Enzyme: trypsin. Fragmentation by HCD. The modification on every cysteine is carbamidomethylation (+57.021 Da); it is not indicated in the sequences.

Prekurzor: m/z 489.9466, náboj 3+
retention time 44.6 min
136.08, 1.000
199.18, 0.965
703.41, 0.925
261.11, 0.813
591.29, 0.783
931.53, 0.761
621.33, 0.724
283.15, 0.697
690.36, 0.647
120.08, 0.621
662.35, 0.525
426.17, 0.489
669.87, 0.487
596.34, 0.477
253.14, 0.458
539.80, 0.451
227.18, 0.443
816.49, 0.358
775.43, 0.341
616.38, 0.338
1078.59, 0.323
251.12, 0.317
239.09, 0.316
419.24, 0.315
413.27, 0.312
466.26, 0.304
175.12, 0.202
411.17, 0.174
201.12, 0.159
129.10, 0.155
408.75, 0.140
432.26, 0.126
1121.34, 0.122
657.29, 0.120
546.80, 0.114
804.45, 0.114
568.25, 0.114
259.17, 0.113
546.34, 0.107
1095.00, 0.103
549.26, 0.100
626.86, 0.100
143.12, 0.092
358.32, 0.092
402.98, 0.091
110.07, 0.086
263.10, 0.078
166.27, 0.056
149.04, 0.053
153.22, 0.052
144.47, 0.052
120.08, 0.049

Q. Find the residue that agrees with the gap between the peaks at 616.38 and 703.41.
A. Gap: 87.03 | Match: serine (S) | Residue mass: 87.03

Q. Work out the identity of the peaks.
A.
120.08	F immonium
136.08	Y immonium
175.12	y1
199.18	a2
201.12	int. LS
227.18	b2
263.10	int. FN[Deamidated]
408.75	y7++
426.17	int. YFN[Deamidated]
432.26	y3
466.26	y8++
539.80	y9++
616.38	y5
621.33	y10++
703.41	y6
816.49	y7
931.53	y8
1078.59	y9

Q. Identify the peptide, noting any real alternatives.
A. LLYFN[Deamidated]LSAIKER - near certain